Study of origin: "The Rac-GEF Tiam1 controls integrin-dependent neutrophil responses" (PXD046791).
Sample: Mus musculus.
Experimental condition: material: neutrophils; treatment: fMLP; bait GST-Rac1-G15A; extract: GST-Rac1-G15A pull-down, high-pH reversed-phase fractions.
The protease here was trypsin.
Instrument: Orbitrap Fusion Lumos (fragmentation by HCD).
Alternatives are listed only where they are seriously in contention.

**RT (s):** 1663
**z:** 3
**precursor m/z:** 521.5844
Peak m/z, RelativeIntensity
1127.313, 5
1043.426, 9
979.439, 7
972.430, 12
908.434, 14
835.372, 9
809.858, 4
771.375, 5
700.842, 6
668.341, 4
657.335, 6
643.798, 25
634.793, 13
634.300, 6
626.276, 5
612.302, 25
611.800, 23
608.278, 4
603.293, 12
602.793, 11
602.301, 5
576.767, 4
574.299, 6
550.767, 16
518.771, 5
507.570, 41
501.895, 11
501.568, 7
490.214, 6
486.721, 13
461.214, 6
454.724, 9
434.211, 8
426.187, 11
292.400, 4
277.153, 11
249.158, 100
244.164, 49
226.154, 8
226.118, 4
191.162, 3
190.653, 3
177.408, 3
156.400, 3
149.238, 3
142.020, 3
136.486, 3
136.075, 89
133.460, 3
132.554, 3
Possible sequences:
- YIADKHNM[Oxidation]LGGCPK (confidence 99%)
Mods: oxidation on M8 | Elemental formula: C67H107N19O20S2 | Calculated monoisotopic mass: 1561.7381 Da | Error: -4.3 ppm | Intensity explained: 69% | Species: Schistosoma japonicum | Precursor neutral mass: 1561.731 Da | Residues the ladder does not order: Y1-I2, N7-M8, G10-C12, P13-K14
Annotated peaks: 136.08 (imm(Y)) | 226.15 (y2-H2O) | 244.16 (y2) | 249.16 (a2) | 277.15 (b2) | 454.72 (y9-CH4SO^2) | 461.21 (y5) | 486.72 (y9^2) | 518.77 (y10-CH4SO^2) | 550.77 (y10^2) | 574.30 (y6) | 608.28 (y11^2) | 611.80 (y12-CH4SO^2) | 612.30 (y12-CH4SO^2 iso1) | 634.79 (y12-H2O^2) | 643.80 (y12^2) | 657.34 (y7-CH4SO) | 771.38 (y8-CH4SO) | 835.37 (y8) | 908.43 (y9-CH4SO) | 972.43 (y9)